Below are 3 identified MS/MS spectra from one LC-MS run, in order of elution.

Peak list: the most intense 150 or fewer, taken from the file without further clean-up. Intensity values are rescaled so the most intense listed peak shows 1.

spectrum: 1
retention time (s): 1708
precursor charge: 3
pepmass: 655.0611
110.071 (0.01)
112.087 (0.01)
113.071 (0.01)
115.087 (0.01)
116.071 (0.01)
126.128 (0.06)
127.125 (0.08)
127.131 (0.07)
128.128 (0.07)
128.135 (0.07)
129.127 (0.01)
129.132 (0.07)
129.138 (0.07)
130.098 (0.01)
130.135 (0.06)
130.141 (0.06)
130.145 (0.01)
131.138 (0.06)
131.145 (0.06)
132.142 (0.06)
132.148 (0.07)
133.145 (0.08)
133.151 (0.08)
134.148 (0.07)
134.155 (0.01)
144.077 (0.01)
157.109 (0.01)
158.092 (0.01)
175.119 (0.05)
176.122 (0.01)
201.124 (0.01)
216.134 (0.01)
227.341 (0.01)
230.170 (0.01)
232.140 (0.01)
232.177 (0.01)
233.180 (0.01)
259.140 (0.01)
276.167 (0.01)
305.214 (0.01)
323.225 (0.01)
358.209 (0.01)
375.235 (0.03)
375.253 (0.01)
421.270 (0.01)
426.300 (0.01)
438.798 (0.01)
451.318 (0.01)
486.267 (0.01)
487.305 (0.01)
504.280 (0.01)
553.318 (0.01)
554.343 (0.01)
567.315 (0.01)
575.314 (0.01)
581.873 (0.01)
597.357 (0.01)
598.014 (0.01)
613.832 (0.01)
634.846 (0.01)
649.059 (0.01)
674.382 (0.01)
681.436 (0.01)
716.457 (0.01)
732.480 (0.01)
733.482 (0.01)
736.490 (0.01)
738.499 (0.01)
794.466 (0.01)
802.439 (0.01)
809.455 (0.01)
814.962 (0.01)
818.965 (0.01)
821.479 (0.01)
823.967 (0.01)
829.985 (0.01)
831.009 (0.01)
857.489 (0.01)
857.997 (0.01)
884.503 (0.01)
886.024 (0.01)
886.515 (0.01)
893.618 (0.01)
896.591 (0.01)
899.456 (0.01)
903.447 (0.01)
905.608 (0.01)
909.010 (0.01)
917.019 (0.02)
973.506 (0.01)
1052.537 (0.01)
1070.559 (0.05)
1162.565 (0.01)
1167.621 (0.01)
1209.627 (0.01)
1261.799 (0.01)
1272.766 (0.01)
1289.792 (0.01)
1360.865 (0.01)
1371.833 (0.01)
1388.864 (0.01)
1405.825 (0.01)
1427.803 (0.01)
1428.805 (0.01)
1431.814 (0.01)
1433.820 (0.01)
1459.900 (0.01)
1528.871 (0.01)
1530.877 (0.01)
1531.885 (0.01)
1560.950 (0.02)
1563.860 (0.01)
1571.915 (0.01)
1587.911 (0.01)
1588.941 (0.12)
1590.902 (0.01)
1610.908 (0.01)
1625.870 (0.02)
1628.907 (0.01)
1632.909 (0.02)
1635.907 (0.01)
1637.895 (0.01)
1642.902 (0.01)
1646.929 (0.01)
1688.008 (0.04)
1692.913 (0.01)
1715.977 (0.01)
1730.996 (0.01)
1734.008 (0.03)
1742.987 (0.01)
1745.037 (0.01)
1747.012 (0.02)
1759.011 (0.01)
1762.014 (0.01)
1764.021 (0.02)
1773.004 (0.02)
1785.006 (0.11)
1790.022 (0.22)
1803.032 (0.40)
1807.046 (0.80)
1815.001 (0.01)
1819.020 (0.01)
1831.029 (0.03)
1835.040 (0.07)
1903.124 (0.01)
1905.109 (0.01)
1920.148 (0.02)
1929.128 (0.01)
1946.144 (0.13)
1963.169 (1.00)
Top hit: (tmtpro)-K(tmtpro)RPGNQVAEVTR
Confidence: 90%
Alternative assignments: none in contention
Formula: C72[13C]14H149N23[15N]4O24
Theoretical neutral mass: 1962.1620 Da
Intensity explained: 53%
Assigned peaks:
mz,ion
112.087,R-17 immonium
126.128,reporter
127.125,reporter
127.131,reporter
128.128,reporter
128.135,reporter
129.127,reporter
129.132,reporter
129.138,reporter
130.135,reporter
130.141,reporter
130.145,reporter
131.138,reporter
131.145,reporter
132.142,reporter
132.148,reporter
133.145,reporter
133.151,reporter
134.148,reporter
134.155,reporter
157.109,y1-18
158.092,y1-17
175.119,y1
176.122,y1 13C
259.140,y2-17
276.167,y2
305.214,cleaved tag
358.209,y3-17
375.235,y3
438.798,b2-17^2+
486.267,y4-18
504.280,y4
575.314,y5
613.832,y11^2+
649.059,precursor-18^3+
674.382,y6
802.439,y7
886.024,b11-18^2+
886.515,b11-17^2+
893.618,b2
899.456,y8-17
973.506,y9
1070.559,y10
1209.627,y11-17
1261.799,a6
1272.766,b6-17
1289.792,b6
1360.865,a7
1371.833,b7-17
1388.864,b7
1459.900,b8
1560.950,a9
1571.915,b9-17
1588.941,b9
1688.008,b10
1963.169,precursor

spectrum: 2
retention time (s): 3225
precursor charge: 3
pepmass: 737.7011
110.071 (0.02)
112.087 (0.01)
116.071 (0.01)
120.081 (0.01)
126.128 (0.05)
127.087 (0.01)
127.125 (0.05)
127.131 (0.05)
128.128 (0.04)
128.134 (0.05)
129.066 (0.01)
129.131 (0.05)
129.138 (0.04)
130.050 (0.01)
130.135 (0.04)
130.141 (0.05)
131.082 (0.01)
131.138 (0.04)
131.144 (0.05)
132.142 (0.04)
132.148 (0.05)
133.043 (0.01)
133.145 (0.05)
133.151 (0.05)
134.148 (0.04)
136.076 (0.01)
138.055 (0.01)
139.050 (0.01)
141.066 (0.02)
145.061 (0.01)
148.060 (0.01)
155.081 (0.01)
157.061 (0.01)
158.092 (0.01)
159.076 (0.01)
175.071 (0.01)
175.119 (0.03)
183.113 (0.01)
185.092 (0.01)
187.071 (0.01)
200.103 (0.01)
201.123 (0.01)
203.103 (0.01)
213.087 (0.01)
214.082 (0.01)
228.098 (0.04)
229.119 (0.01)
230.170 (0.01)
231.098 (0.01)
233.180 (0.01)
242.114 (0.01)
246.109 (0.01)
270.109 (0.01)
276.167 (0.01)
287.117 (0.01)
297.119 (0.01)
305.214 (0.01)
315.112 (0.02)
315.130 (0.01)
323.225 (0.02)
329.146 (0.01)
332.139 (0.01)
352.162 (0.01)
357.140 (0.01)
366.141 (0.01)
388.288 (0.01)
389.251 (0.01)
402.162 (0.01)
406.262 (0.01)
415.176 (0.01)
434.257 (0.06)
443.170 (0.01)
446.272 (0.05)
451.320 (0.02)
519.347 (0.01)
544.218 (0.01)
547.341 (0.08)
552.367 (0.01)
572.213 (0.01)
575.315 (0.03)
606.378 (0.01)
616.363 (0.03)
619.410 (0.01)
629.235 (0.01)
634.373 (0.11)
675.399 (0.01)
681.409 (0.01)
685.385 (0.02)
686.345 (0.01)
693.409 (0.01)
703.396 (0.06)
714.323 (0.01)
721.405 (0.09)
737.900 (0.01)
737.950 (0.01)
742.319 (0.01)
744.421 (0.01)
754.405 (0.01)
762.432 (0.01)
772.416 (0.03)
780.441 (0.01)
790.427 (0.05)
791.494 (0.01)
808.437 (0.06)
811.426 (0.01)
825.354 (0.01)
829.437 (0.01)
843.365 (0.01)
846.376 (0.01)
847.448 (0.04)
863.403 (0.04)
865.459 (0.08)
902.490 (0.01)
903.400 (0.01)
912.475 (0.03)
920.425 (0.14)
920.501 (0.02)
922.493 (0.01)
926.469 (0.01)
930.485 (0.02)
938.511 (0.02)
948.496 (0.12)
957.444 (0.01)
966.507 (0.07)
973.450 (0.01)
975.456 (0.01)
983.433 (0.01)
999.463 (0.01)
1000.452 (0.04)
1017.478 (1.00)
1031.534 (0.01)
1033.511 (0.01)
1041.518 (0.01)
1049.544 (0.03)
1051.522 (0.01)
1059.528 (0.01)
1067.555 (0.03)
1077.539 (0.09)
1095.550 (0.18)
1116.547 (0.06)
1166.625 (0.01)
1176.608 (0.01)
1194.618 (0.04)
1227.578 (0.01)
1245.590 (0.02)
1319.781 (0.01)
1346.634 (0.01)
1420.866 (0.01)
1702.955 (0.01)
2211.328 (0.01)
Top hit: (tmtpro)-ELSSSGTEVPGC(cam)QEGLTR
Confidence: 99%
Alternative assignments: none in contention
Formula: C84[13C]7H152N24[15N]2O35S
Theoretical neutral mass: 2210.0810 Da
Intensity explained: 87%
Protein match: E3 ubiquitin-protein ligase BRE1B (Rnf40, Q8CJB9)
Organism: Rattus norvegicus
Assigned peaks:
mz,ion
112.087,R-17 immonium
126.128,reporter
127.087,int. PG-28
127.125,reporter
127.131,reporter
128.128,reporter
128.134,reporter
129.131,reporter
129.138,reporter
130.135,reporter
130.141,reporter
131.082,int. GT-28
131.138,reporter
131.144,reporter
132.142,reporter
132.148,reporter
133.043,C(cam) immonium
133.145,reporter
133.151,reporter
134.148,reporter
141.066,int. GT-18
145.061,int. SG
155.081,int. PG
157.061,int. SS-18
158.092,y1-17
159.076,int. GT
175.071,int. SS
175.119,y1
183.113,int. LS-18
187.071,int. EG
201.123,int. LS
203.103,int. TE-28
213.087,int. TE-18
228.098,int. SGT-18
229.119,int. EV
231.098,int. TE
246.109,int. SGT
276.167,y2
297.119,int. QEG-18
305.214,cleaved tag
315.112,int. PGC(cam)
315.130,int. QEG
389.251,y3
406.262,a1
434.257,b1
443.170,int. PGC(cam)Q
446.272,y4
519.347,a2
547.341,b2
572.213,int. PGC(cam)QE
575.315,y5
606.378,a3
616.363,b3-18
629.235,int. PGC(cam)QEG
634.373,b3
686.345,y6-17
693.409,a4
703.396,b4-18
721.405,b4
780.441,a5
790.427,b5-18
808.437,b5
846.376,y7-17
847.448,b6-18
863.403,y7
865.459,b6
903.400,y8-17
920.425,y8
938.511,a7
948.496,b7-18
966.507,b7
999.463,y9-18
1000.452,y9-17
1017.478,y9
1067.555,a8
1077.539,b8-18
1095.550,b8
1116.547,y10
1166.625,a9
1176.608,b9-18
1194.618,b9
1227.578,y11-18
1245.590,y11
1346.634,y12

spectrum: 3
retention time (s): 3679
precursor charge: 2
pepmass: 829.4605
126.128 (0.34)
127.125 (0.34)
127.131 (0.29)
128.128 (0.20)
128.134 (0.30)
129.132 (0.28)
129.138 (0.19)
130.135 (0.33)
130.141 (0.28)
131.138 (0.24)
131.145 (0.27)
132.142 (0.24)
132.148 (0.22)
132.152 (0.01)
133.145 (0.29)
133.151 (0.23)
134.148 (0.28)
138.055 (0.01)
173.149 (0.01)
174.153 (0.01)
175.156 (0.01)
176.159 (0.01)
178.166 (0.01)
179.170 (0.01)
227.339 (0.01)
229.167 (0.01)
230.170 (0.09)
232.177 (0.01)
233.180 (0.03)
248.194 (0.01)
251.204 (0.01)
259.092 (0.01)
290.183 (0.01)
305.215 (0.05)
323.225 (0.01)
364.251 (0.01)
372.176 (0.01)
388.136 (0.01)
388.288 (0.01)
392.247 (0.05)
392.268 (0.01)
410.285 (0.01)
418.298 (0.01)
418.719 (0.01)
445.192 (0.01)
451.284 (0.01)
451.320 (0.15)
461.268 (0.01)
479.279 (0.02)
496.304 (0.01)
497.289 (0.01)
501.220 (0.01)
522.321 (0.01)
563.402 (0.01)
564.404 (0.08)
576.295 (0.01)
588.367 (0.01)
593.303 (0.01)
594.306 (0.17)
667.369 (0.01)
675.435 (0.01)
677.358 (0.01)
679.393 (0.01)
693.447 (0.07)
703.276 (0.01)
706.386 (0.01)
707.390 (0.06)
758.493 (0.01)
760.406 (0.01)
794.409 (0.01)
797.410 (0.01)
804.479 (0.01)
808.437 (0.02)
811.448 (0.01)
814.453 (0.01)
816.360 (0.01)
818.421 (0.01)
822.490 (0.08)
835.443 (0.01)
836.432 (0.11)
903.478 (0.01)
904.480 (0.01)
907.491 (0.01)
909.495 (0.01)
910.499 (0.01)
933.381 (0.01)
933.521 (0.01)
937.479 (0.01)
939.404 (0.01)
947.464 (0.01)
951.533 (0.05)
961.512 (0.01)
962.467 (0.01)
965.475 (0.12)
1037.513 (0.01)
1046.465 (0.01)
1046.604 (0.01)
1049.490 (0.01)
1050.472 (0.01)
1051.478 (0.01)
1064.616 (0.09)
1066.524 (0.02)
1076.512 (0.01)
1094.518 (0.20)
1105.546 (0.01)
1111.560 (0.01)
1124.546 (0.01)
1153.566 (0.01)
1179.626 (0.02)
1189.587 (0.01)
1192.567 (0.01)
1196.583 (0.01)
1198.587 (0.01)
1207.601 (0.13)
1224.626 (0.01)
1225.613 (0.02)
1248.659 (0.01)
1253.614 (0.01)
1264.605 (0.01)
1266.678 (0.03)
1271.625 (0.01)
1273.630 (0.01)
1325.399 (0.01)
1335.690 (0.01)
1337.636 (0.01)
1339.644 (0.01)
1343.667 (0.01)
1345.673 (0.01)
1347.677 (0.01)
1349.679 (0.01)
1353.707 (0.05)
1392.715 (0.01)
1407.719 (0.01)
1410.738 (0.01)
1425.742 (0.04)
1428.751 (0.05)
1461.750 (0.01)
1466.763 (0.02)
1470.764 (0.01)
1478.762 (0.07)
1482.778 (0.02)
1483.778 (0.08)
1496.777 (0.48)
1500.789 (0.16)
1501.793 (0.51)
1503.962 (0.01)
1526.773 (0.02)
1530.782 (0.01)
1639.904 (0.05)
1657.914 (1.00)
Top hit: (tmtpro)-SSDLEEELK(tmtpro)
Confidence: 99%
Alternative assignments: none in contention
Formula: C59[13C]14H122N12[15N]4O26
Theoretical neutral mass: 1656.9067 Da
Intensity explained: 77%
Protein match: Tropomyosin alpha-4 chain (Tpm4, P09495)
Organism: Rattus norvegicus
Assigned peaks:
mz,ion
126.128,reporter
127.125,reporter
127.131,reporter
128.128,reporter
128.134,reporter
129.132,reporter
129.138,reporter
130.135,reporter
130.141,reporter
131.138,reporter
131.145,reporter
132.142,reporter
132.148,reporter
132.152,reporter
133.145,reporter
133.151,reporter
134.148,reporter
305.215,cleaved tag
364.251,a1
372.176,int. LEE
388.136,int. EEE
392.247,b1
445.192,int. SDLE
451.284,a2
451.320,y1
461.268,b2-18
479.279,b2
501.220,int. LEEE
564.404,y2
576.295,b3-18
594.306,b3
675.435,y3-18
679.393,a4
693.447,y3
707.390,b4
804.479,y4-18
808.437,a5
818.421,b5-18
822.490,y4
836.432,b5
933.521,y5-18
937.479,a6
947.464,b6-18
951.533,y5
965.475,b6
1046.604,y6-18
1064.616,y6
1066.524,a7
1076.512,b7-18
1094.518,b7
1189.587,b8-18
1207.601,b8
1248.659,y8-18
1266.678,y8
1657.914,precursor

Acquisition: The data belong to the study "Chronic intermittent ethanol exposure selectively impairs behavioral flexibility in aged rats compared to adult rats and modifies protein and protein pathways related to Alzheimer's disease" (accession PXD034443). The sample was sourced from Rattus norvegicus. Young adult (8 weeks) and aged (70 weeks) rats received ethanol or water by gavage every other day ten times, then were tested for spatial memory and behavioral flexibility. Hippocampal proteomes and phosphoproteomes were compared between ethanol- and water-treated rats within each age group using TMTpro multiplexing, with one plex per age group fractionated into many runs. Recorded for this sample: material: hippocampus; time: young adult (8 weeks old at start); tmt mix: ethanol gavage and water gavage rats; fraction: 11. Proteins were subjected to digestion with trypsin. Note that the instrument was Q Exactive HF.